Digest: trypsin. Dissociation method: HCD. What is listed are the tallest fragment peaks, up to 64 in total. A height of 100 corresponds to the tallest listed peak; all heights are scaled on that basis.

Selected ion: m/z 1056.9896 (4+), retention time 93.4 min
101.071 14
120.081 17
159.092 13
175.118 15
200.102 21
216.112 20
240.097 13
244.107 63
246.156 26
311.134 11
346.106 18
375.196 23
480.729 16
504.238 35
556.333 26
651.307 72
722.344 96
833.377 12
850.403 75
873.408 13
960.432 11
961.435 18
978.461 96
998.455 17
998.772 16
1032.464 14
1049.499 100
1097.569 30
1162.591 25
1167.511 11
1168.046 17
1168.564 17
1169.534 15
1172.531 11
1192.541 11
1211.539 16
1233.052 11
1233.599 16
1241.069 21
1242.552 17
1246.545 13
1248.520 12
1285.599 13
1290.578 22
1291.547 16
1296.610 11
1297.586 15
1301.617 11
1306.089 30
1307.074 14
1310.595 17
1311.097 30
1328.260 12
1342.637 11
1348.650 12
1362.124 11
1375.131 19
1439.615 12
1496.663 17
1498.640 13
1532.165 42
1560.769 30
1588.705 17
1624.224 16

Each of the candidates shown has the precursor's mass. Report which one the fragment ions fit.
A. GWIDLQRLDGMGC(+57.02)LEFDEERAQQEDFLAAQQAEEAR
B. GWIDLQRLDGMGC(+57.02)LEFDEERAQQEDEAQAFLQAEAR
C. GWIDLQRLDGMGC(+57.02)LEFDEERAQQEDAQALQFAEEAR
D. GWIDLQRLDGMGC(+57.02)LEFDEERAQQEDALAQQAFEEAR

D
A count of matched b and y ions gives 14 for A, 13 for B, 18 for C and 21 for D.

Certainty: 0.99
What each peak is: imm(Q) = 101.071; imm(F) = 120.081; imm(W) = 159.092; y1 = 175.118; internal AQ = 200.102; a2 = 216.112; b2 = 244.107; y2 = 246.156; y3 = 375.196; y8-H2O²⁺ = 480.729; y4 = 504.238; y5 = 651.307; y6 = 722.344; y7-NH3 = 833.377; y7 = 850.403; y8-NH3 = 961.435; y8 = 978.461; y9-NH3 = 1032.464; y9 = 1049.499; b9 = 1097.569; y10 = 1162.591; y21²⁺ = 1241.069; b22²⁺ = 1310.595; b22²⁺ isotope = 1311.097; b12 = 1342.637; y12 = 1348.650; y23²⁺ = 1362.124; b25²⁺ = 1496.663; b26²⁺ = 1532.165; b27²⁺ = 1588.705; b28²⁺ = 1624.224